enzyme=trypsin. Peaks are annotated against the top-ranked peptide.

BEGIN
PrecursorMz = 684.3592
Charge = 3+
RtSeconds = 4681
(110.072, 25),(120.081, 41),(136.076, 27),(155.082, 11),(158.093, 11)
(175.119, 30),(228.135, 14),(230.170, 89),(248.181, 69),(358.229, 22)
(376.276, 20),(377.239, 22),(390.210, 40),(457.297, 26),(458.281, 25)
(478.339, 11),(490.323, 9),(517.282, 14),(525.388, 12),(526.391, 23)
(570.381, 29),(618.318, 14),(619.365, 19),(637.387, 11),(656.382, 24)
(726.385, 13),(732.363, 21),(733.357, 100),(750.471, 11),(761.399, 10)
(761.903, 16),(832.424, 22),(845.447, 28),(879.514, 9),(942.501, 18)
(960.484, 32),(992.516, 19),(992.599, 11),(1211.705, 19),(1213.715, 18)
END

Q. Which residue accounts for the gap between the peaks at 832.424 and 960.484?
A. The step is 128.060; glutamine (Q) has residue mass 128.059 and matches it.

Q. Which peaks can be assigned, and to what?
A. 733.357 is b5 | 230.170 is tag ion | 120.081 is immonium F | 390.210 is y4 | 960.484 is b7 | 175.119 is y1 | 845.447 is y8 | 832.424 is b6 | 732.363 is y7 | 992.516 is y9 | 517.282 is b3 | 158.093 is y1-NH3

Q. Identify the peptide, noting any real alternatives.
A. [TMT6plex]-TGETDVQVFLNLDGTGR
Certainty: almost certain
Another precursor seems to contribute: [TMT6plex]-FIELNFK[TMT6plex], 2+, precursor 684.92. Ions: 376.276 is y1 | 490.323 is b2 | 619.365 is b3 | 637.387 is y3 | 750.471 is y4 | 879.514 is y5 | 992.599 is y6